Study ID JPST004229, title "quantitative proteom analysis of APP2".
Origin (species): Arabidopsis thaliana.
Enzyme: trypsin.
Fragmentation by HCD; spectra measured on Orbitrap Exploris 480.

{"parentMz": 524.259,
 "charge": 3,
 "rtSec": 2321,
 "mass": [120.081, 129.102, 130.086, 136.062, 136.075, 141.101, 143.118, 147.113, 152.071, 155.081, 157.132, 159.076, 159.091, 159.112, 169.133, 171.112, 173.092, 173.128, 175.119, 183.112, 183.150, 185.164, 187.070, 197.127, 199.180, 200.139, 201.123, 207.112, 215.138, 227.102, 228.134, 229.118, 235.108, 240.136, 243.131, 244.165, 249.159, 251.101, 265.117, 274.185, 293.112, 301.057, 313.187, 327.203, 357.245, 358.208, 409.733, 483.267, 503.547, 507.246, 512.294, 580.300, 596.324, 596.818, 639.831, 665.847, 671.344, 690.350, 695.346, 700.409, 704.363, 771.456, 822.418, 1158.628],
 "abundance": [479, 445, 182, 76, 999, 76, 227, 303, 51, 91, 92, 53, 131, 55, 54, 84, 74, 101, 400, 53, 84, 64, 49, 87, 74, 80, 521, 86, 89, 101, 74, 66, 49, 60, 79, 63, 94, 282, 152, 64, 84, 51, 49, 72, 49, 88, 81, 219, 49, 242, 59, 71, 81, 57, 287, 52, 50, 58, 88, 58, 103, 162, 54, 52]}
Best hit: YESFPEIYPNRR (strong, 90%)
Modifications: none
Elemental formula: C72H103N19O21
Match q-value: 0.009
Neutral mass: 1569.755 Da
What each peak is: 120.081 is imm. F; 136.075 is imm. Y; 175.119 is y1+; 265.117 is a2+; 293.112 is b2+; 409.733 is y6++; 596.324 is y9++; 639.831 is y10++; 695.346 is y11-H2O++; 704.363 is y11++